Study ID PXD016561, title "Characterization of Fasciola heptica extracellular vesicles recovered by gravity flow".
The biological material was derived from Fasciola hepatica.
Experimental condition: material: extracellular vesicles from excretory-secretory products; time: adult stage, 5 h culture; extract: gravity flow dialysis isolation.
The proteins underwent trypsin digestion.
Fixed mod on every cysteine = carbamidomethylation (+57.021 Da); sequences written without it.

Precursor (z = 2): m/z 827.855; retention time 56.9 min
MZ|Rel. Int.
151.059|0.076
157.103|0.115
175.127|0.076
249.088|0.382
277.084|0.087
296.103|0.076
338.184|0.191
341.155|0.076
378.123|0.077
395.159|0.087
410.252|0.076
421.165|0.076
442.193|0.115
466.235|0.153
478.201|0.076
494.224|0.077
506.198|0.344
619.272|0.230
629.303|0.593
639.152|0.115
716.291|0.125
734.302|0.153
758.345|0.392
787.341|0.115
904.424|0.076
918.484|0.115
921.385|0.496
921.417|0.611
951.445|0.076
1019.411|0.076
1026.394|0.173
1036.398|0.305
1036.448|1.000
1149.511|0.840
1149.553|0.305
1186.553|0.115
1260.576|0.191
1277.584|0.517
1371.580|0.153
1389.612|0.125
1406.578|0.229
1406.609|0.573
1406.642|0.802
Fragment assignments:
- y2+ +YR, 338.184
- y3+ +Q, 466.235
- y4+ +Y, 629.303
- y5+ +E, 758.345
- y6+ +Y, 921.417
- y7+ +D, 1036.448
- y8+ +L, 1149.511
- y9+ +Q, 1277.584
- y10+ +E, 1406.609
- b2+ +TM(+15.99), 249.088
- b4+ +EQ, 506.198
- b5+ +L, 619.272
- b6+ +D, 734.302
- b8+ +YE, 1026.394
- y7-NH3+, 1019.411
- y9-NH3+, 1260.576
- y10-NH3+, 1389.612
- b4-CH4SO+, 442.193
- b6-H2O+, 716.291
- internal-M(+15.99)E, 277.084
Assignment: TM(+15.99)EQLDYEYQYR
How sure: 0.99
Formula: C72H103N17O26S
Explained intensity: 64%
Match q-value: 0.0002
Organism: Fasciola hepatica
Precursor neutral mass: 1653.695 Da
Stretches of unproven order: T1-M2, Y11-R12